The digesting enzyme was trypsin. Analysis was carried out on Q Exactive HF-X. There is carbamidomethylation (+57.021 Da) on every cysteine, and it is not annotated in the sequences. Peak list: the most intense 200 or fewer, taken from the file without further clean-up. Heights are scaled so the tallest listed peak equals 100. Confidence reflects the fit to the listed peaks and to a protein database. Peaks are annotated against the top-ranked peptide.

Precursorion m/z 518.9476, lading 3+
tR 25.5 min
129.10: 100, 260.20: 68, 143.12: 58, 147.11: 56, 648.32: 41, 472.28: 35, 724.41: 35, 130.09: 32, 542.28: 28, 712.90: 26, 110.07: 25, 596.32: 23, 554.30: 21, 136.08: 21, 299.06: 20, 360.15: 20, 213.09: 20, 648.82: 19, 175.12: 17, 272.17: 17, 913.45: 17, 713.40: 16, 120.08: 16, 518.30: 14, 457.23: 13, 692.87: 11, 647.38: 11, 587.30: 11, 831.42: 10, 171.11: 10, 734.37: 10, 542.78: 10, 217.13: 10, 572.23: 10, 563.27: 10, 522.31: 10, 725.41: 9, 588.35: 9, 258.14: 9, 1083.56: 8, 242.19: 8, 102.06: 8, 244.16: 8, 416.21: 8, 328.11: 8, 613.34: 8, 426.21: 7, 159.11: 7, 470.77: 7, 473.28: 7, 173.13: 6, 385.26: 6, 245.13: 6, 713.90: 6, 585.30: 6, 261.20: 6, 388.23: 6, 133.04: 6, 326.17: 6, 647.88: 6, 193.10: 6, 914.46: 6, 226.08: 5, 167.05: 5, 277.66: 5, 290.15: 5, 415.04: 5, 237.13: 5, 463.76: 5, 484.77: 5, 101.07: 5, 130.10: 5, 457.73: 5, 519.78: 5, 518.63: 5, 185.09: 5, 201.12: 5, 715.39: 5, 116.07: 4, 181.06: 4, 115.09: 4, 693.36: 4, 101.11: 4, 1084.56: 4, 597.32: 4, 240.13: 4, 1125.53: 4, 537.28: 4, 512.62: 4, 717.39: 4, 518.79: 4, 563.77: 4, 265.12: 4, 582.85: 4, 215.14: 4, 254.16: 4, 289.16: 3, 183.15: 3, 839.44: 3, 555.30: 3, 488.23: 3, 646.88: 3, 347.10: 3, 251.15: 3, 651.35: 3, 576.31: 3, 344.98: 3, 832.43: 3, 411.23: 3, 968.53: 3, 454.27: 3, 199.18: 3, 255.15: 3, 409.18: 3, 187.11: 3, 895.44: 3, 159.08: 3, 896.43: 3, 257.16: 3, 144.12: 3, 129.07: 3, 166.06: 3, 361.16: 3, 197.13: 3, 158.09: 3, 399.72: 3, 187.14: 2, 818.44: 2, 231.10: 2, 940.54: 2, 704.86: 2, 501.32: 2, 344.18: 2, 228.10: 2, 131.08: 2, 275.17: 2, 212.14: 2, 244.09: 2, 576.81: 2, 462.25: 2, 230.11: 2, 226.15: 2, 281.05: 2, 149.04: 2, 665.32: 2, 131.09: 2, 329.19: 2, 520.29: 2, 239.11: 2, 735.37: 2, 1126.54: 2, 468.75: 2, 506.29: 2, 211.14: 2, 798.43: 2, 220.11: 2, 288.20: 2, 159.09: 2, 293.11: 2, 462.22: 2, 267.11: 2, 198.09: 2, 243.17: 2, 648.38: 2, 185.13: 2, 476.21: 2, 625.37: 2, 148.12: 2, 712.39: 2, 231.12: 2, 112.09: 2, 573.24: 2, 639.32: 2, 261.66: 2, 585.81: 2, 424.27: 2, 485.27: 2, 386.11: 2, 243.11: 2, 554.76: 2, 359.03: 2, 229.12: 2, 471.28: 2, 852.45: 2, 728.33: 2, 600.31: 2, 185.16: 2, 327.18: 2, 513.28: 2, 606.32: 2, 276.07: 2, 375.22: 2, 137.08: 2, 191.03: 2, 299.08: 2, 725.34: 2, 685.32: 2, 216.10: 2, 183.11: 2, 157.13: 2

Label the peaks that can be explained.
mz,ion
147.11,y1+
260.20,y2+
375.22,y3+
472.28,y4+
587.30,y5+
734.37,y6+
831.42,y7+
416.21,y7++
692.87,y12++
462.25,y12+++
171.11,b2+
424.27,b4+
596.32,b6+
724.41,b7+
411.23,b8++
968.53,b9+
484.77,b9++
1083.56,b10+
542.28,b10++
648.32,b12++
704.86,b13++
129.10,y1-H2O+
130.09,y1-NH3+
242.19,y2-H2O+
243.17,y2-NH3+
454.27,y4-H2O+
290.15,b6-NH3++
639.32,b12-H2O++
143.12,a2+
940.54,a9+
183.15,internal LP-CO
185.09,internal DP-CO
201.12,internal DL-CO
211.14,internal LP
213.09,internal DP
217.13,internal PF-CO
226.15,internal KP
229.12,internal DL
245.13,internal PF
254.16,internal PR
326.17,internal PDL
328.11,internal DPD
360.15,internal PFD
426.21,internal PRGD
554.30,internal PRGDK
572.23,internal PFDPD
651.35,internal PRGDKP
685.32,internal PFDPDL
101.11,Imm-K
112.09,Imm-R-NH3
120.08,Imm-F
130.10,y1-H2O+ 13C
131.09,y1-NH3+ 13C
144.12,a2+ 13C
148.12,y1+ 13C
261.20,y2+ 13C
327.18,internal PDL 13C
361.16,internal PFD 13C
473.28,y4+ 13C
485.27,b9++ 13C
542.78,b10++ 13C
573.24,internal PFDPD 13C
597.32,b6+ 13C
648.82,b12++ 13C
693.36,y12++ 13C
725.41,b7+ 13C
735.37,y6+ 13C
832.43,y7+ 13C
1084.56,b10+ 13C

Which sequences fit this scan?
GLPRGDKPFDPDLK
Confidence: firm, 99%